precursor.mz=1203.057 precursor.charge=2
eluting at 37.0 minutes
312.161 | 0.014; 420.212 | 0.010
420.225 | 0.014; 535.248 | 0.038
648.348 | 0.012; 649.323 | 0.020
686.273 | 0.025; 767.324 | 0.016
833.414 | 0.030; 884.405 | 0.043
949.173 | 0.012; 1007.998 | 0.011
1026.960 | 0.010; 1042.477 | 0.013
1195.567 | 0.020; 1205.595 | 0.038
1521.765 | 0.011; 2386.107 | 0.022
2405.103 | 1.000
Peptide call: GEADQGGAVVGEAAQTMGQIDASSR - uncertain
Peak identities: 420.23 is y4, 535.25 is y5 +D, 833.41 is y8 +GQI, 686.27 is b8, 884.41 is b10 +VV, 1008.00 is y21-H2O++, 767.32 is b9-H2O, 2405.10 is precursor

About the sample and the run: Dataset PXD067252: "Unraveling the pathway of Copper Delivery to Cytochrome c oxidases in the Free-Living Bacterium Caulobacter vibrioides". Sample from Caulobacter vibrioides NA1000. The sample: strain: NA1000; material: whole cells. Proteins were proteolysed with trypsin. MS/MS acquired on timsTOF Pro.